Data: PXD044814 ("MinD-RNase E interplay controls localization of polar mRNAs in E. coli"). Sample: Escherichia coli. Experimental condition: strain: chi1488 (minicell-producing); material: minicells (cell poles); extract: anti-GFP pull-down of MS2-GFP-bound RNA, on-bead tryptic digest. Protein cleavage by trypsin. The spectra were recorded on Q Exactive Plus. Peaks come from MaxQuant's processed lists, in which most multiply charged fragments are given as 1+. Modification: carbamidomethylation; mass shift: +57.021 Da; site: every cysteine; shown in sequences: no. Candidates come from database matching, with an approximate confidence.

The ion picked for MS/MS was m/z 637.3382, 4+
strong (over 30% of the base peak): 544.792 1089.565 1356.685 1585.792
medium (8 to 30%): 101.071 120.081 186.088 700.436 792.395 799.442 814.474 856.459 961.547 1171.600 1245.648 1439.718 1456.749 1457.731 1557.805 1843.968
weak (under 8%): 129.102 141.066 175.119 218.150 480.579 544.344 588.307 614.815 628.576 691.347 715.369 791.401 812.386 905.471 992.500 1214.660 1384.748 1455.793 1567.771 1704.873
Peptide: SRLDEIDRVSGQTQFNGVNVLAK
Probability: 90%
Elemental formula: C108H180N34O37; Calculated mass: 2545.3249 Da; Bonds covered: 9 of 22; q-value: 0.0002; Species: Escherichia coli; Observed mass: 2545.324 Da
Ion assignments:
218.150	y2
544.344	y5
700.436	y7
814.474	y8
961.547	y9
1171.600	b10
614.815	b11++
1356.685	b12
1457.731	b13
1585.792	b14
129.102	y1-H2O
812.386	b7-NH3
1439.718	b13-H2O
1567.771	b14-H2O
1557.805	a14
186.088	GQ internal
101.071	imm(Q)
120.081	imm(F)